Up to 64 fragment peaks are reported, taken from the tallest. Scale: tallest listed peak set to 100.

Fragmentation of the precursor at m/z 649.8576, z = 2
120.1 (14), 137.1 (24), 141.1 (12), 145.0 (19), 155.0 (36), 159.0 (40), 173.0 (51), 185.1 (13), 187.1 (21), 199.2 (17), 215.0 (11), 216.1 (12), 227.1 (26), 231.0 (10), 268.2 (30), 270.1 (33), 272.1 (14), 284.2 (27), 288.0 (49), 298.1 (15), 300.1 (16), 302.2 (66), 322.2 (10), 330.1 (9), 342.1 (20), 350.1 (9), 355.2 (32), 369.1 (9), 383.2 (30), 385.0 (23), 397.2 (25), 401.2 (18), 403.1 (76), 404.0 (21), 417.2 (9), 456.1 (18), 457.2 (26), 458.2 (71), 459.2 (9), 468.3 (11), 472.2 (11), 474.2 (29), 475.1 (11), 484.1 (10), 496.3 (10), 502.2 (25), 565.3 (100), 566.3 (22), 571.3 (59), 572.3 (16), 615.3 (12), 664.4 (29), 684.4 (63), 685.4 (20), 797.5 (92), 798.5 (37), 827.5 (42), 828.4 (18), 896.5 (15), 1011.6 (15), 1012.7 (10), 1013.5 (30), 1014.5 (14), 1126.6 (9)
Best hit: DGDDVIIIGVFK[+8.0142] (high, 99%)
Modifications: a heavy SILAC label on K12 | Calculated mass: 1297.7009 Da | Precursor error: -0.2 ppm | Matched intensity: 58% | Source protein: Protein disulfide-isomerase A4 (PDIA4, P13667) | Location: 302-313 | Organism: Homo sapiens | Measured neutral mass: 1297.701 Da | Residues whose order the peaks leave open: D1-G2, F11-K12
Peak labels: 120.1 is imm(F) | 137.1 is y(1)-H2O | 145.0 is a(2) | 155.0 is y(1) or b(2)-H2O | 173.0 is b(2) | 270.1 is b(3)-H2O | 284.2 is y(2)-H2O | 288.0 is b(3) | 302.2 is y(2) | 383.2 is y(3)-H2O | 385.0 is b(4)-H2O | 401.2 is y(3) | 403.1 is b(4) | 404.0 is b(4) isotope | 458.2 is y(4) | 459.2 is y(4) isotope | 474.2 is a(5) | 484.1 is b(5)-H2O | 502.2 is b(5) | 571.3 is y(5) | 572.3 is y(5) isotope | 615.3 is b(6) | 684.4 is y(6) | 685.4 is y(6) isotope | 797.5 is y(7) | 798.5 is y(7) isotope | 896.5 is y(8) | 1011.6 is y(9) | 1012.7 is y(9) isotope | 1126.6 is y(10) or b(11)-H2O

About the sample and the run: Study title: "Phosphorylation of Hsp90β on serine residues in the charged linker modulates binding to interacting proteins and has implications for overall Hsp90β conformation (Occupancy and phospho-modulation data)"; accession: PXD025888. The sample is from Homo sapiens. The measurements were made on Orbitrap Fusion. Fragments were measured at unit resolution, so match them within 0.5 m/z.